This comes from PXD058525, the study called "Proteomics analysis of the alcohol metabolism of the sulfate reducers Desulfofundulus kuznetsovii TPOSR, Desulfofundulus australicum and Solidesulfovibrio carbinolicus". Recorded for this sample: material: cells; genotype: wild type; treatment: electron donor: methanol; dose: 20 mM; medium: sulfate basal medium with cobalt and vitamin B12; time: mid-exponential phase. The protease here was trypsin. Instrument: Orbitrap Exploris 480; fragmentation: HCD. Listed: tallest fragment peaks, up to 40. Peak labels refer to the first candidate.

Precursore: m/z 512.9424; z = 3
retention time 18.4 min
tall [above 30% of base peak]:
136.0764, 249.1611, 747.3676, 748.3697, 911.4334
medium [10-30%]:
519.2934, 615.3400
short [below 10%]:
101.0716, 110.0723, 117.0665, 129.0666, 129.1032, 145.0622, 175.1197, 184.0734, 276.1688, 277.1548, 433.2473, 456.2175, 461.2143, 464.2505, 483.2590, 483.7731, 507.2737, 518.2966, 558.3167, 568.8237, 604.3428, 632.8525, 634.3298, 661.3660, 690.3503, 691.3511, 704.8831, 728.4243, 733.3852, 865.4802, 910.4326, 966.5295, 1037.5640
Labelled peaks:
- 175.12: y1
- 558.32: y4
- 615.34: y5
- 728.42: y6
- 865.48: y7
- 433.25: y7(2+)
- 966.53: y8
- 483.77: y8(2+)
- 1037.56: y9
- 519.29: y9(2+)
- 568.82: y10(2+)
- 604.34: y11(2+)
- 632.85: y12(2+)
- 661.37: y13(2+)
- 704.88: y14(2+)
- 733.39: y15(2+)
- 129.07: b2
- 101.07: a2
- 507.27: parent-17(3+)
- 110.07: imm(H)
Possible identities:
- AGSGGAVATHIGHVFR [confident]
Modified residues: none
Calculated mass: 1535.7957 Da
Precursor mass error: +6.3 ppm
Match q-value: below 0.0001
Protein: tRNA (adenine(58)-N(1))-methyltransferase TrmI (C3Y92_07690, A0A4P6HKH0)
Position in protein: 42-57
Measured neutral mass: 1535.805 Da
Residues the ladder does not order: H13-F15
Further peaks fit a co-eluting peptide: LYGGDLETR (2+), giving y2 276.17, b2 277.15, y4 518.30, y6 690.35, y7 747.37, y8 910.43